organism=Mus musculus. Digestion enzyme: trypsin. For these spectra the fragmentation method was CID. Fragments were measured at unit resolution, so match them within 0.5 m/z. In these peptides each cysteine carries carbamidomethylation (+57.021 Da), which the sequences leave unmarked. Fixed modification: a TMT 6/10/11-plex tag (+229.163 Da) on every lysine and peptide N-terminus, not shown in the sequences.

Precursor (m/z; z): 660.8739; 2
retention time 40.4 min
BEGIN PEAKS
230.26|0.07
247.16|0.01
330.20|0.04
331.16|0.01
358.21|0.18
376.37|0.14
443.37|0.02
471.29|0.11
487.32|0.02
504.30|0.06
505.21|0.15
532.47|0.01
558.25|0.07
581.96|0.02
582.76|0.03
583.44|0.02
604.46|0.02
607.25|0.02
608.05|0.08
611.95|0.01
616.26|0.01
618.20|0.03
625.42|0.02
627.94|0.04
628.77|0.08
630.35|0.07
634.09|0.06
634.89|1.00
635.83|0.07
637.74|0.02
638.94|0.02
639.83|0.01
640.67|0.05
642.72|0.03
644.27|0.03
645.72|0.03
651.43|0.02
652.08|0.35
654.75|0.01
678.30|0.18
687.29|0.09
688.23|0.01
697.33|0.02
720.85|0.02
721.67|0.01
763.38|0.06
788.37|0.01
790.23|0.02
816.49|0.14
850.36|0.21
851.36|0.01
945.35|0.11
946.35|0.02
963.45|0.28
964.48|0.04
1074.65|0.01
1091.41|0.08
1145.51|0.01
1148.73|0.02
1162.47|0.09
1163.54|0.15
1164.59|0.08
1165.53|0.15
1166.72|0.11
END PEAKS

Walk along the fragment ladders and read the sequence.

From precursor m/z 660.8739 and charge 2+, the neutral mass comes to 1319.733 Da.

From a start of water plus a proton (19.018), the y ions read from the C-terminal end:
y1 376.37: +357.35 = K(+229.16)
y2 505.21: +128.84 = E
y4 763.38: +258.17 = a mass that would fit E + E
y5 850.36: +86.98 = S
y6 963.45: +113.09 = L/I
Remaining mass between the last y ion and MH+: 357.29 = Q with the terminal +229.16

b ions read from the N-terminal end; the starting point is a proton (1.007):
b1 358.21: +357.20 = Q with the terminal +229.16
b2 471.29: +113.08 = L/I
b3 558.25: +86.96 = S
b4 687.29: +129.04 = E
b5 816.49: +129.20 = E
b6 945.35: +128.86 = E
The gap from the last b ion to the whole peptide (MH+, less water) is 357.38, which corresponds to K(+229.16)

So the match is QLSEEEK, and its mass works out to 1319.734 Da. The masses do not tell L from I, so that choice is not read from the ladders.

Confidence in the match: very strong
Fragment assignments:
* 652.08 = precursor-H2O++
* 963.45 = y6
* 850.36 = y5
* 358.21 = b1
* 505.21 = y2
* 376.37 = y1
* 816.49 = b5
* 471.29 = b2
* 945.35 = b6
* 687.29 = b4
* 558.25 = b3
* 763.38 = y4
* 330.20 = a1
* 964.48 = y6 isotope
* 443.37 = a2
* 688.23 = b4 isotope
* 851.36 = y5 isotope